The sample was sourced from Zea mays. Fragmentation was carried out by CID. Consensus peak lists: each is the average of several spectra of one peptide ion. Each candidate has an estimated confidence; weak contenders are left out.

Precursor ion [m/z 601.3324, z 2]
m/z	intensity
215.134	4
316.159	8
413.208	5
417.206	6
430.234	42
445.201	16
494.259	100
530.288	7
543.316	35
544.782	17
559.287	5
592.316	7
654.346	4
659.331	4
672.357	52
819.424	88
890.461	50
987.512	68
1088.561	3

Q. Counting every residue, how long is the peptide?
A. Number of residues: 11.

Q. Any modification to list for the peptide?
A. None.

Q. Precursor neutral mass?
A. Computed: 1200.650 Da. Method: (m/z − 1.00728) × 2.

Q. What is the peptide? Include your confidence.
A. ITPAFELPASR
Confidence in the match: confident

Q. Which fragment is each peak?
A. 215.134 is b2 | 316.159 is y3-NH3 | 413.208 is y4-NH3 | 417.206 is internal TPAF | 430.234 is y4 | 445.201 is internal PAFE | 494.259 is y9++ | 530.288 is b5 | 543.316 is y5 | 544.782 is y10++ | 592.316 is parent-H2O++ | 654.346 is y6-H2O | 659.331 is b6 | 672.357 is y6 | 819.424 is y7 | 890.461 is y8 | 987.512 is y9 | 1088.561 is y10